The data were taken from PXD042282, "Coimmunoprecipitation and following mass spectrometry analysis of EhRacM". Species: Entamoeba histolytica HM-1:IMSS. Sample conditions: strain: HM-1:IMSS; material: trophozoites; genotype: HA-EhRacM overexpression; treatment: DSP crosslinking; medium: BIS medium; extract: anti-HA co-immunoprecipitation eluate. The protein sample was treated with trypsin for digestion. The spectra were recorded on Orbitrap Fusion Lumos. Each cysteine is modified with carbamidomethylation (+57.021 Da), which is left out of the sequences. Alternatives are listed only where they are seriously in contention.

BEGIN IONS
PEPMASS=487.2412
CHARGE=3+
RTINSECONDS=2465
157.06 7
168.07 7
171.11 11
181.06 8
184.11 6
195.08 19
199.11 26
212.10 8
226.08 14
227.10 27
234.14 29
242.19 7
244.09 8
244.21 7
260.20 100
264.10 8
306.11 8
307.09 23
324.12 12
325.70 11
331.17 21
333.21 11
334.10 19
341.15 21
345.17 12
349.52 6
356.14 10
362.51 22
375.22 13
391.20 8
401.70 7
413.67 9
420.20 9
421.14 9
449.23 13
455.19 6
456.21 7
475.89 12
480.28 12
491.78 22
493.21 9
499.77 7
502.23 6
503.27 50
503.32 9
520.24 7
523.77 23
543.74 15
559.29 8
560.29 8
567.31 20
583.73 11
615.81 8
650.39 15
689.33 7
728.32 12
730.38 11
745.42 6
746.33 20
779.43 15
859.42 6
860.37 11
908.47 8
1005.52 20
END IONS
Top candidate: NPENPEEFKDIK
Posterior probability: 99%
Alternatives: none
Molecular formula: C64H98N16O23
Calculated monoisotopic mass: 1458.6991 Da
Intensity explained: 43%
Cleavages seen: 10 of 11
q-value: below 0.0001
Protein: Filamin 2, putative (EHI_104630, C4LZ72)
Residues: 540-551
Protein's organism: Entamoeba histolytica
Assigned peaks:
a2	184.11
b2-NH3	195.08
b2	212.10
y2-H2O	242.19
y2	260.20
b3-NH3	324.12
y5++	325.70
b3	341.15
PEE internal	356.14
y3	375.22
FKD internal	391.20
y11+++	449.23
b4	455.19
y8++	503.27
y4	503.32
EFKD internal	520.24
y9++	560.29
y10-H2O++	615.81
y5	650.39
PEEFKD internal	746.33
y6	779.43
y7	908.47
y8	1005.52